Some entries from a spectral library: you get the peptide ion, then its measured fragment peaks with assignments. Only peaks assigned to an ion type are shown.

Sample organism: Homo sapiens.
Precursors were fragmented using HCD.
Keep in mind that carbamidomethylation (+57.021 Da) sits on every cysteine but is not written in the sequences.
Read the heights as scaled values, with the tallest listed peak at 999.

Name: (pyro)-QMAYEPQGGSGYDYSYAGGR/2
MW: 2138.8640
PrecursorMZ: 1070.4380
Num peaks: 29
207.112 35 internal-AY-CO
226.118 199 internal-PQ
232.141 20 y2+
235.108 23 internal-AY
283.141 37 internal-PQG
289.162 158 y3+
293.114 223 internal-YE
314.116 54 b3+
340.161 24 internal-PQGG
360.198 178 y4+
364.151 102 internal-AYE
449.186 155 a4+
477.183 161 b4+
523.260 52 y5+
606.221 32 b5+
610.291 153 y6+
759.321 127 y15-NH3++
767.831 999 y15++
773.362 226 y7+
888.375 181 y8+
1108.465 199 y10+
1195.500 49 y11+
1252.520 114 y12+
1309.545 481 y13+
1420.578 42 y14-NH3+
1516.652 48 y15-H2O+
1534.654 838 y15+
1663.700 36 y16+
1664.717 47 y16+ M+1
Probability: 0.99

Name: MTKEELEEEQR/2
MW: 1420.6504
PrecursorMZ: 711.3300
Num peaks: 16
175.121 76 y1+
205.101 131 a2+
303.177 208 y2+
561.265 175 y4+
586.781 166 y9-NH3++
595.289 581 y9++
595.789 803 y9++ M+1
645.810 383 y10++
690.307 227 y5+
702.329 515 parent-H2O++
702.820 187 parent-NH3++
803.391 361 y6+
932.434 764 y7+
1061.479 999 y8+
1189.583 162 y9+
1290.621 142 y10+
Probability: 0.99

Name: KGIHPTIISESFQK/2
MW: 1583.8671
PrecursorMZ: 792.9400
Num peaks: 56
110.071 333 imm(H)
120.080 145 imm(F)
129.102 240 y1-H2O+
130.086 79 y1-NH3+
147.112 122 y1+
217.081 25 internal-SE
235.120 141 internal-HP
251.150 81 internal-IH
257.160 90 y2-H2O+
258.144 171 y2-NH3+
275.171 139 y2+
276.133 24 internal-FQ
281.197 35 b3-H2O+
294.181 23 internal-PTI-H2O
299.206 100 b3+
308.171 520 internal-GIH
312.190 28 internal-PTI
336.165 26 internal-HPT
408.270 181 a4+
418.256 147 b4-H2O+
422.239 73 y3+
425.278 26 internal-PTII
436.265 935 b4+
509.270 202 y4+
573.317 102 b11-H2O++
575.312 29 y10++
582.323 67 b11++
634.369 31 b6+
634.832 131 y11-H2O++
638.315 90 y5+
643.839 114 y11++
646.850 68 b12-H2O++
655.860 55 b12++
719.451 27 a7+
719.881 110 b13++
725.342 166 y6+
728.893 146 y13++
747.449 90 b7+
783.941 203 parent-H2O++
784.431 267 parent-NH3++
838.425 95 y7+
860.534 168 b8+
951.512 25 y8+
1052.564 90 y9+
1076.611 137 b10+
1131.602 83 y10-H2O+
1132.605 89 y10-H2O+ M+1
1145.630 71 b11-H2O+
1146.605 27 b11-NH3+
1149.610 999 y10+
1163.641 123 b11+
1286.664 101 y11+
1292.688 74 b12-H2O+
1310.710 217 b12+
1438.775 85 b13+
1439.767 92 y13-NH3+
Probability: 0.99